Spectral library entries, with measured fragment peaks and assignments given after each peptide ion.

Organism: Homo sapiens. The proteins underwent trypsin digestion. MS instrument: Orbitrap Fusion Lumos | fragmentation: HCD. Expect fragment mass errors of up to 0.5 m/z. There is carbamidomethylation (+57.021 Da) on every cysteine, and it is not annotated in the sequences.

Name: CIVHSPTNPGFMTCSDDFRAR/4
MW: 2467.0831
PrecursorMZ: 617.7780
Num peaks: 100
170.0 26
171.0 73
172.0 14
175.1 15 y1
183.2 21
185.2 13
187.1 38
201.1 29
203.2 18
211.1 17
215.1 16
217.0 11
218.1 15
224.0 12
225.1 21
233.0 40
235.1 13
237.0 14
246.0 52 y2 or a2
246.4 11
248.0 17
251.1 13
272.0 17
274.1 30 b2
275.2 44 y4^2
275.6 15
284.1 17
302.1 19
306.1 15
320.2 15
332.2 13
333.3 13
338.6 12
348.1 14
376.0 12
381.0 11
410.7 11
413.1 17
424.1 13
467.3 14
476.1 67
476.7 38
478.1 17
480.2 11
482.2 13
505.7 13
510.3 27 b4
510.9 13
520.7 34 y13^3
533.3 14
549.4 24 y4
552.7 20
564.2 49 y9^2
564.9 18
582.3 13
592.9 18
597.2 30 b5
600.4 13
601.2 15
604.4 16
609.4 45
629.7 41 y10^2
630.2 31
630.6 13
691.4 44
693.9 13
703.4 25 y11^2
703.8 22
706.2 14
722.9 16
731.7 47 y12^2
732.2 41
732.8 14
733.2 12
754.7 12
755.6 13
780.3 35 y13^2
780.8 28
781.3 60
795.9 14
821.3 15
841.5 14
849.4 16
854.4 26
855.4 23
865.4 15
891.5 19
897.5 12
920.3 11
922.5 12
951.4 100 b17-H2O^2
951.9 20
952.4 71
989.4 23 b9-NH3
1011.1 13
1020.5 12
1110.5 14 y9-NH3
1112.3 14
1130.5 12
1306.6 12
Probability: 99%

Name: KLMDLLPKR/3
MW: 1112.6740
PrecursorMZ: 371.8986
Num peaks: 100
110.0 10
112.1 9
115.0 5
116.1 5
120.0 23
124.1 6
129.0 71
130.0 27
132.1 3
136.0 3
147.0 5
157.1 9 y1-H2O
158.1 5
158.9 4
169.2 23
170.2 4
173.9 3
175.1 77 y1
176.1 5
181.2 4
183.0 6
197.1 18
198.2 6
199.1 18
200.6 13 y3^2
201.1 13
211.1 4
224.2 4 b2-H2O
225.1 11 b2-NH3
226.1 14
227.1 7
240.2 5
243.2 8
245.1 7
247.1 12
249.0 4
252.1 3
253.1 5
255.2 3
257.1 4
258.2 3
268.2 3
269.2 7
275.1 3
284.1 5
285.2 7
286.3 11
287.1 4
298.1 4
303.3 22 y2
314.0 10 y5^2 or b8^3
315.2 4
318.7 4
327.3 7
331.1 4
333.2 5
341.2 6
355.2 6 b3-H2O
360.2 9
361.2 9
364.2 4
369.3 4
381.4 4
383.1 10
383.4 5
384.2 9
386.1 5
399.8 5
400.3 100 y3
401.2 20 y3 M+1
402.3 7
414.1 5
426.3 4
432.2 3
442.1 7
452.3 3
458.2 5
469.1 3
470.3 3
471.2 13 b4-NH3
480.2 6
488.2 8 b4
489.1 4 b4 M+1
513.4 19 y4
514.2 4 y4 M+1
556.3 4
568.5 8
569.5 3
573.4 3
582.3 4
584.4 4
601.3 8 b5
626.4 7 y5
627.3 4
627.6 3
654.3 5
741.5 19 y6
742.3 5
872.7 4
874.4 4
Probability: 99%

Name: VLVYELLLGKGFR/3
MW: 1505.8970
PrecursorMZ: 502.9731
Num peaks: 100
129.0 49
135.9 15
136.2 53 imm. Y
140.9 6
143.2 10
145.2 9
146.9 7
155.0 6
168.9 9
173.0 33
175.1 47 y1
179.0 7
183.1 7
185.1 100 a2
186.0 15
188.9 6
199.3 27
200.3 8
201.1 39
205.0 7
213.1 28 b2
214.2 8
215.1 7
227.0 7
227.3 8
228.2 10
229.1 12
233.1 14
235.1 59
236.0 6
242.1 13
243.2 6
251.3 7
257.1 17
263.1 37
264.9 7
273.8 10
279.1 7
282.4 8
283.2 8
284.1 11 a3
293.0 21
293.3 10
301.0 7
320.2 7
328.2 10
339.3 12 y6^2
342.4 8
353.4 6
357.1 6
376.3 9
379.2 10 y3
380.2 7
392.2 8
406.1 73
407.2 7
412.2 6
416.2 10 b7^2
418.1 6
452.9 11
473.1 8
490.2 7
491.1 11
505.2 9
507.3 10 y4
512.5 11
545.2 15
546.7 8
550.1 8
557.9 7
564.1 13
564.4 38 y5
565.3 12 y5 M+1
582.1 7
598.3 9 y10^2
604.2 8 b5
613.5 7
647.3 13
673.2 7
677.3 24 y6
678.4 24
688.2 9
736.2 7
769.6 8
778.3 17
786.4 11
790.4 30 y7
790.8 7
791.5 23
879.6 6
903.7 27 y8
905.0 21
986.5 33
986.8 8
987.3 12
987.8 6
1032.4 9
1033.7 27
1195.7 11 y10
1197.5 8
Probability: 99%

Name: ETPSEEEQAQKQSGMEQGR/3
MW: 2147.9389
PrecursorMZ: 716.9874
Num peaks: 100
157.0 21
158.0 23 y1-NH3
167.0 10
172.0 7
173.1 9
175.0 8 y1
185.1 56
186.1 17
199.1 11
203.0 29 a2
213.1 20 b2-H2O
217.2 8
231.0 10 b2
232.1 9 y2
240.1 24
241.2 9
259.0 17
272.2 21
296.1 22
314.1 11
314.6 11
328.1 14 b3
346.1 15
360.1 21 y3
361.0 9
370.1 9
381.1 8
387.1 9 a4
415.1 8 b4
425.2 17
429.3 8
443.2 22
489.2 15 y4
506.3 8
511.2 22 y9^2
566.1 12
569.9 10
572.2 18
590.1 11
615.9 8
620.4 11 b11-H2O^2 or y5
621.3 13
624.1 12
634.7 12
656.8 9
665.7 17
666.3 15
674.1 9 y18^3 or y12^2
675.0 10
677.3 40 y6
678.6 10
681.2 10
692.9 8
698.3 16
700.2 17
704.1 8
738.8 9 y13^2
744.9 8
747.1 8
764.3 100 y7
765.2 33 y7 M+1
771.4 9
782.4 10
788.4 13
794.3 8
803.4 8
803.9 24 y14^2
875.4 27
876.7 12
885.3 11
888.9 10
892.5 60 y8
893.3 22
894.2 16
894.9 10
902.9 10
903.4 19
903.9 8
911.2 25
911.7 18 y16^2
912.0 10
912.5 16
916.4 11
951.2 9
951.9 8
960.0 30
960.4 14 y17^2
1003.6 19
1020.5 49 y9
1021.2 17
1021.5 19
1063.3 8
1148.6 17 y10
1149.6 22
1219.3 10
1219.7 15 y11
1220.6 13 y11 M+1
1347.5 10 y12
1476.9 8
1605.6 8 y14
Probability: 99%